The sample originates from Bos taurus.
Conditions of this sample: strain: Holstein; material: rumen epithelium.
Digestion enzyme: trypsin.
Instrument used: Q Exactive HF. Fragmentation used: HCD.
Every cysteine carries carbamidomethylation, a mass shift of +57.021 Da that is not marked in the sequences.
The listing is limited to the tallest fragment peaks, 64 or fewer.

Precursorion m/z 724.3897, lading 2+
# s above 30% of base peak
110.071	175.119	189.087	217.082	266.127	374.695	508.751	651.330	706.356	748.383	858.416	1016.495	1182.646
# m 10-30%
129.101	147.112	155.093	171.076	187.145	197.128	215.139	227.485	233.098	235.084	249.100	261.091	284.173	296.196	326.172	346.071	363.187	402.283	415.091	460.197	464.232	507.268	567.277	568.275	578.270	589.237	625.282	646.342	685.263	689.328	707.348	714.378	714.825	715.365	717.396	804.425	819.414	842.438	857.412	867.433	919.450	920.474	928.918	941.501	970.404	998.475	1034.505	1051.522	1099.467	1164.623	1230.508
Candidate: HQLQVQTESLHK - near certain, 99%
Formula: C62H102N20O20 | Monoisotopic mass: 1446.7579 Da | Precursor error: +4.8 ppm | Intensity explained: 26%
Assigned peaks: 110.071 -> Imm-H | 129.101 -> y1-H2O | 147.112 -> y1 | 249.100 -> b2-NH3 | 266.127 -> b2 | 284.173 -> y2 | 507.268 -> b4 | 651.330 -> b11²⁺ | 714.378 -> y6 | 842.438 -> y7 | 941.501 -> y8 | 1034.505 -> b9-NH3 | 1051.522 -> b9 | 1164.623 -> b10 | 1182.646 -> y10